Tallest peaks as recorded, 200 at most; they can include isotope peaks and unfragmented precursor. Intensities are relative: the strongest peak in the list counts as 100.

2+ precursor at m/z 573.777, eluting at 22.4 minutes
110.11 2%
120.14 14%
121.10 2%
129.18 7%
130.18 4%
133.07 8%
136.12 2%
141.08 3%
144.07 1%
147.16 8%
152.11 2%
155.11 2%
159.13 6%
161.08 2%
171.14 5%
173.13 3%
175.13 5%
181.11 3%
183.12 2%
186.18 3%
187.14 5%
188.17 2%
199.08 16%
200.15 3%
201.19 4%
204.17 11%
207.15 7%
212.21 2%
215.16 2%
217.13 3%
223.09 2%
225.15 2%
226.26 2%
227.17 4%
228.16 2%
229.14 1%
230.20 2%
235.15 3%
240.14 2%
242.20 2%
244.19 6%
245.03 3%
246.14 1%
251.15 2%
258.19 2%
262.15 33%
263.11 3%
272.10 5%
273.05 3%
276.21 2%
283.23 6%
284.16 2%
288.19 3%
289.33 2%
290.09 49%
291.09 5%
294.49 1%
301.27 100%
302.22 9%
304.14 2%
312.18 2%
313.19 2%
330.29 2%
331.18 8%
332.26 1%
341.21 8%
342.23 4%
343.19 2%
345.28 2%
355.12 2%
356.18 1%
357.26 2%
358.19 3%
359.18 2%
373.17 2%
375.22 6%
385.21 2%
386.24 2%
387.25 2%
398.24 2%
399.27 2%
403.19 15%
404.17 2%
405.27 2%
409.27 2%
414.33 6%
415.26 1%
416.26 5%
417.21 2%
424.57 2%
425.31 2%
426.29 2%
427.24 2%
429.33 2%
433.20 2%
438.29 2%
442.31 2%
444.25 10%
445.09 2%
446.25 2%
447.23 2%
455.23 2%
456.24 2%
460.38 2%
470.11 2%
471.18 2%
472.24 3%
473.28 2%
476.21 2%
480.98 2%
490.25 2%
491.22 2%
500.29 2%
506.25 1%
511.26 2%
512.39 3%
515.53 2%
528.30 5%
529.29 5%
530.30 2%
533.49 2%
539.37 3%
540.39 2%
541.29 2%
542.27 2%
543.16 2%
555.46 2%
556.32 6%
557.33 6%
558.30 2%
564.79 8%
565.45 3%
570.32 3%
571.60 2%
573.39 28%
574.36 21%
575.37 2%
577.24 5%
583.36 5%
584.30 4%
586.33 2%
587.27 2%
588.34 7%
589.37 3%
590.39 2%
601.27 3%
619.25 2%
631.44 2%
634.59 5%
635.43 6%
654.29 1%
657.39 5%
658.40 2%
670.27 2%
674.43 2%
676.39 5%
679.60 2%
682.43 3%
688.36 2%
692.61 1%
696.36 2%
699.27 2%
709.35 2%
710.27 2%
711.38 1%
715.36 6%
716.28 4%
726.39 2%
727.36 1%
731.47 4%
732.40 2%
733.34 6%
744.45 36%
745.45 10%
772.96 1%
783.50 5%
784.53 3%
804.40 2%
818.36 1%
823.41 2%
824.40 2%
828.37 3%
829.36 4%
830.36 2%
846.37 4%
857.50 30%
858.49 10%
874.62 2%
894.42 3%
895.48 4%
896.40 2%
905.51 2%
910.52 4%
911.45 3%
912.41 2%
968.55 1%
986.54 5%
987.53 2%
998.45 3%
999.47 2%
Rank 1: C[Carbamidomethyl]EISENIPGK (99%)
Monoisotopic mass: 1145.5387 Da | Explained intensity: 45% | Cleavages seen: 9 of 9 | From protein: Myosin-binding protein C, slow-type (MYBPC1, Q00872) | Taxon: Homo sapiens
Identified fragments:
129.18: y1-18
133.07: a1
147.16: y1
186.18: y2-18
187.14: y2-17
204.17: y2
262.15: a2
272.10: b2-18
283.23: y3-18
290.09: b2
301.27: y3
375.22: a3
403.19: b3
404.17: b3 isotope
414.33: y4
415.26: y4 isotope
472.24: b4-18
490.25: b4
528.30: y5
564.79: parent-18^2
601.27: b5-18
657.39: y6
658.40: y6 isotope
715.36: b6-18
733.34: b6
744.45: y7
745.45: y7 isotope
828.37: b7-18
829.36: b7-17
830.36: b7-17 isotope
846.37: b7
857.50: y8
858.49: y8 isotope
986.54: y9
987.53: y9 isotope

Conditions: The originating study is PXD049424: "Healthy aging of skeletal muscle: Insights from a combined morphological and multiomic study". Sample organism: Homo sapiens. Recorded for this sample: material: skeletal muscle biopsy; clinical group: healthy (no neuromuscular disorder); extract: whole tissue protein lysate, tryptic digest. Peptides were generated by digestion with trypsin. Spectra were recorded on Orbitrap Fusion Lumos using HCD fragmentation. Low-resolution MS/MS; allow 0.5 m/z on fragment masses.